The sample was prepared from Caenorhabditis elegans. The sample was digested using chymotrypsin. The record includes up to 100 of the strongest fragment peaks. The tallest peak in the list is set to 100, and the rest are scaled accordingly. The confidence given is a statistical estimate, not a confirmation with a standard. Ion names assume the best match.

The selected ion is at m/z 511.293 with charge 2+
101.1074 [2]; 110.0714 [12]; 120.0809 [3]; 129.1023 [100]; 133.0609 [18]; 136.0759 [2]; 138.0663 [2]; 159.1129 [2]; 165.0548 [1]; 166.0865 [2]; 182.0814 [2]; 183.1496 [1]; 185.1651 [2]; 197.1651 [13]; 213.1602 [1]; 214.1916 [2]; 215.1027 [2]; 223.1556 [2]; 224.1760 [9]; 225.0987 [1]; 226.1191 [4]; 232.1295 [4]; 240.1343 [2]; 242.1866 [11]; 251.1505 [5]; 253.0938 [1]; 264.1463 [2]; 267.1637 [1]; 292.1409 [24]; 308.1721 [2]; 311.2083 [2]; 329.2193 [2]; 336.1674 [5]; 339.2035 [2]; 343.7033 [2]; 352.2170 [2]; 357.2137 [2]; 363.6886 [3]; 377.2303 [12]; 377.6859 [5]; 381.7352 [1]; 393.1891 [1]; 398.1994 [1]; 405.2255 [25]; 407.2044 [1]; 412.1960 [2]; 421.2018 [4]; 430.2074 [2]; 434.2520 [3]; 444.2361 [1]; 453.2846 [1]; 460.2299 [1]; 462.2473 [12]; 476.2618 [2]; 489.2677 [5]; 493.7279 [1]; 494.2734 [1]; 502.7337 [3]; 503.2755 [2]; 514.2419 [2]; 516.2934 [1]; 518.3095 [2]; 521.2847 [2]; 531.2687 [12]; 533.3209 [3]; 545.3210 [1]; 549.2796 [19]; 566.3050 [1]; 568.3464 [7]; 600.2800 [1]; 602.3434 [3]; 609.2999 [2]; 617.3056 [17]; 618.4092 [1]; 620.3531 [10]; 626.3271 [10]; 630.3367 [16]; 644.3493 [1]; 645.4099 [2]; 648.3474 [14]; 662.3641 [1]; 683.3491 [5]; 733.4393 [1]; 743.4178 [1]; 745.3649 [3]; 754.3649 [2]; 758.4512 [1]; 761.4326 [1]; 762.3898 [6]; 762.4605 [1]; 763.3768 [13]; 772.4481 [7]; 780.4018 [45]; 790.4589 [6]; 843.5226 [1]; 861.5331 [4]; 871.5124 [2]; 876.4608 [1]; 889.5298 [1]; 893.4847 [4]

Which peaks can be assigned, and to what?
y1 133.0609
y2 232.1295
y5 489.2677
y6 626.3271
y7 683.3491
y8 780.4018
y9 893.4847
b2 242.1866
b5 533.3209
b5++ 267.1637
b7++ 352.2170
b8 790.4589
b9 889.5298
y2-NH3 215.1027
y6-NH3 609.2999
y8-H2O 762.3898
y8-NH3 763.3768
y9-NH3 876.4608
b2-H2O 224.1760
b5-NH3 516.2934
b7-NH3++ 343.7033
b8-H2O 772.4481
b9-H2O 871.5124
a1 101.1074
a2 214.1916
a8 762.4605
a9 861.5331
internal PGH 292.1409
internal GHL 308.1721
internal LGSV 357.2137
internal LPGH 405.2255
internal PGHLG 462.2473
internal PGHLGS 549.2796
H immonium 110.0714

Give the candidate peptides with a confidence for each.
KLPGHLGSVN
Assignment confidence: 99%

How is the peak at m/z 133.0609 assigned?
The ion y1 gives the peak at m/z 133.0609; it corresponds to the last residue (N), charge 1+.

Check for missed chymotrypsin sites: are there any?
1 skipped, after L6.

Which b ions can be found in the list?
b2, b5, b7, b8 and b9.